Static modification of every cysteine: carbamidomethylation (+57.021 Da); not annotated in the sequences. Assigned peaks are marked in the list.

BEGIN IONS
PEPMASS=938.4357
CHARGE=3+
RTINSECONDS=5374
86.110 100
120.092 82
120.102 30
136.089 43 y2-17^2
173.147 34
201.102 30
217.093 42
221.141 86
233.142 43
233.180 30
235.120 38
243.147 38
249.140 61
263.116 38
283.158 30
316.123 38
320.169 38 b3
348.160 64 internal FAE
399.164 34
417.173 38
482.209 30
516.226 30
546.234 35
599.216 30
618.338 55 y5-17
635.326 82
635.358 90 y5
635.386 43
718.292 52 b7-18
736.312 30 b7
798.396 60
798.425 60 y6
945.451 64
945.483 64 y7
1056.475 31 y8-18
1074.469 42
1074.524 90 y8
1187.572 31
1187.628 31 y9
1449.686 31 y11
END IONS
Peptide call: TFAETDAEVSEAIDFLEFYPYSLR
Certainty: high
PTMs: none
Chemical formula: C130H185N27O43
Calculated mass: 2812.3120 Da
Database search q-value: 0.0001
Measured neutral mass: 2812.285 Da
Order not shown by the fragments: T1-A3, E4-A7, E8-I13, D14-F15, P20-R24

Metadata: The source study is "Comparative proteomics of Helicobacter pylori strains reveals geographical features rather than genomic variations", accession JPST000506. Digested with trypsin.